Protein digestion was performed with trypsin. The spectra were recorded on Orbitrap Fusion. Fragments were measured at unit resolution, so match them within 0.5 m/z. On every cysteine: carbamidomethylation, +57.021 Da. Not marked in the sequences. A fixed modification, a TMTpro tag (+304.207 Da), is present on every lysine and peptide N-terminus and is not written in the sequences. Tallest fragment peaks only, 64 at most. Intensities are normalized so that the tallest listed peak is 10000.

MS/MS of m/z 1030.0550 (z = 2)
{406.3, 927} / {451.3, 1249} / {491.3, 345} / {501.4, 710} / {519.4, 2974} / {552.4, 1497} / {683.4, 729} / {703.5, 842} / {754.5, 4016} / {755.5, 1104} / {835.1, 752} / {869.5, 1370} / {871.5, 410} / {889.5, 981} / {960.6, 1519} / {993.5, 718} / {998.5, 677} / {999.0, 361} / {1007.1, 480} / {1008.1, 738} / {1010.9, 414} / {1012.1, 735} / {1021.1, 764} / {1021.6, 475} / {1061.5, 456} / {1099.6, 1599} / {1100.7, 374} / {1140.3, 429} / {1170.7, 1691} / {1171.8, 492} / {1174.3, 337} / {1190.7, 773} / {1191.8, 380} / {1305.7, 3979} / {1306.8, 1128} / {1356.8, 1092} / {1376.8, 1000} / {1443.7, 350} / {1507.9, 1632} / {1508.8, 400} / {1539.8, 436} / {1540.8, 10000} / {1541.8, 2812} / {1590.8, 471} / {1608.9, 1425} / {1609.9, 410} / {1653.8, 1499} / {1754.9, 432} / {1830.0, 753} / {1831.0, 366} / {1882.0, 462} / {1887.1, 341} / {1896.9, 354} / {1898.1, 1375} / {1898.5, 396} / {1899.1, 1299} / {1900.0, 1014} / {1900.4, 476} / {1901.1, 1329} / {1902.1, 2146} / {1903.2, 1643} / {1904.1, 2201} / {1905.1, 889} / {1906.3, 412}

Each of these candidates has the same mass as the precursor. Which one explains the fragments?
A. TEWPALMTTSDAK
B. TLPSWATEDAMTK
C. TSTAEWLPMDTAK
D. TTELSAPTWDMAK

Candidate B.

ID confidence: 99%
Ions assigned: 451.3 (y1), 552.4 (y2), 683.4 (y3), 754.5 (y4), 869.5 (y5), 998.5 (y6), 1099.6 (y7), 1170.7 (y8), 1356.8 (y9), 1443.7 (y10), 1540.8 (y11), 1653.8 (y12), 406.3 (b1), 519.4 (b2), 703.5 (b4), 889.5 (b5), 960.6 (b6), 1061.5 (b7), 1190.7 (b8), 1305.7 (b9), 1376.8 (b10), 1507.9 (b11), 1608.9 (b12), 501.4 (b2-H2O), 871.5 (b5-H2O), 1590.8 (b12-H2O), 1021.1 (parent-H2O²⁺), 755.5 (y4 isotope), 1100.7 (y7 isotope), 1171.8 (y8 isotope), 1191.8 (b8 isotope), 1306.8 (b9 isotope), 1508.8 (b11 isotope), 1541.8 (y11 isotope), 1609.9 (b12 isotope)